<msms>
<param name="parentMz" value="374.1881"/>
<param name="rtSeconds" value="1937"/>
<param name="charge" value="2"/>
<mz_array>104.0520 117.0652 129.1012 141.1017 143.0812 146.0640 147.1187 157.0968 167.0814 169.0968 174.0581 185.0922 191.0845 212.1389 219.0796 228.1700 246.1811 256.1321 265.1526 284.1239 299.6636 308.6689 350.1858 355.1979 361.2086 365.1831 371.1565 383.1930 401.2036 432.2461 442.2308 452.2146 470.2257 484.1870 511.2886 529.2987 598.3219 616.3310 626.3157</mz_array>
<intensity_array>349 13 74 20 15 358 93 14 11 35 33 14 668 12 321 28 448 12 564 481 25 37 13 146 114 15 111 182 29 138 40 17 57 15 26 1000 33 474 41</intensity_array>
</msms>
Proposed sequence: MSPADVK
Est. probability: 99%
Alternative assignments: n/a
Mods: none | Calculated mass: 746.3633 Da | Matched intensity: 86% | Protein match: Myoglobin-1 (myb-1, G3C8V8) | Species: Heligmosomoides polygyrus | Observed mass: 746.362 Da | Cleavage: one end was not made by the enzyme
Matched peaks: 104.0520 immonium M, 129.1012 y1-H2O, 141.1017 int(PA-CO), 157.0968 int(SP-CO), 167.0814 int(SP-H2O), 169.0968 int(PA), 185.0922 int(SP), 191.0845 a2, 219.0796 b2, 228.1700 y2-H2O, 246.1811 y2, 265.1526 y5++, 284.1239 int(PAD), 299.6636 y6-H2O++, 308.6689 y6++, 361.2086 y3, 365.1831 precursor-H2O++, 371.1565 int(SPAD), 383.1930 int(PADV), 432.2461 y4, 484.1870 b5-H2O, 511.2886 y5-H2O, 529.2987 y5, 598.3219 y6-H2O, 616.3310 y6

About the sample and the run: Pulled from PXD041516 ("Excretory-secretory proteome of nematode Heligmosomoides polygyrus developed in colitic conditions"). In terms of species, the sample is from Heligmosomoides polygyrus bakeri. Recorded for this sample: material: excretory-secretory products; time: L4 stage (6 days post infection). enzyme=trypsin. The measurements were made on LTQ Orbitrap Elite.